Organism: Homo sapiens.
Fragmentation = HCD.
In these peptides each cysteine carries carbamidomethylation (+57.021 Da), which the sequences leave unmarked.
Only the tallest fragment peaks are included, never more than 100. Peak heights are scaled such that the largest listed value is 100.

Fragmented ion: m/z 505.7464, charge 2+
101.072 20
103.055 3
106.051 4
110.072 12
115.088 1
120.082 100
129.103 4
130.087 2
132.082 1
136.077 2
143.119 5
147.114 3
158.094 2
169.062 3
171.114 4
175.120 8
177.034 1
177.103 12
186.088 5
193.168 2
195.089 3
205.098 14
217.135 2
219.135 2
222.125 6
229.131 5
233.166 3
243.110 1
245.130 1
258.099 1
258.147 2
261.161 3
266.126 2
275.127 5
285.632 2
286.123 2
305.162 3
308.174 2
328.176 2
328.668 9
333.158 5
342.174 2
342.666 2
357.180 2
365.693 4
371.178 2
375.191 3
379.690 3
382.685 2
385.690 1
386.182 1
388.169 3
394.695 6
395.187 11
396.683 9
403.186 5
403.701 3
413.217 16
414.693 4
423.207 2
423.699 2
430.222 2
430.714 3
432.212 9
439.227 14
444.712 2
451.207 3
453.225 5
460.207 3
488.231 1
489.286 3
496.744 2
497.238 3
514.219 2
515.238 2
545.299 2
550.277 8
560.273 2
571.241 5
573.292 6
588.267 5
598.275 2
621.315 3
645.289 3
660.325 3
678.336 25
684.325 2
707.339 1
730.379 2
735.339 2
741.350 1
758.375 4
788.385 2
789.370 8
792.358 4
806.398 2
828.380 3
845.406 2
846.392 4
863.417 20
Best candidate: FGQGAHHGLS [99%]
Modified residues: none
Elemental formula: C44H63N15O13
Explained intensity: 69%
Taxon: Homo sapiens
Measured neutral mass: 1009.478 Da
Assignments:
106.051: y1
219.135: y2
413.217: y4
550.277: y5
621.315: y6
678.336: y7
806.398: y8
403.701: y8^2+
863.417: y9
432.212: y9^2+
205.098: b2
333.158: b3
598.275: b6
735.339: b7
792.358: b8
396.683: b8^2+
453.225: b9^2+
258.147: y3-H2O
660.325: y7-H2O
788.385: y8-H2O
789.370: y8-NH3
394.695: y8-H2O^2+
395.187: y8-NH3^2+
845.406: y9-H2O
846.392: y9-NH3
423.207: y9-H2O^2+
423.699: y9-NH3^2+
388.169: b8-NH3^2+
444.712: b9-NH3^2+
177.103: a2
305.162: a3
707.339: a7
496.744: precursor-H2O^2+
497.238: precursor-NH3^2+
143.119: internal-GL-CO
158.094: internal-GQ-CO
171.114: internal-GL
186.088: internal-GQ
195.089: internal-HG
243.110: internal-GQG
266.126: internal-GAH
275.127: internal-HH
308.174: internal-HGL
403.186: internal-GAHH
101.072: immonium Q
110.072: immonium H
120.082: immonium F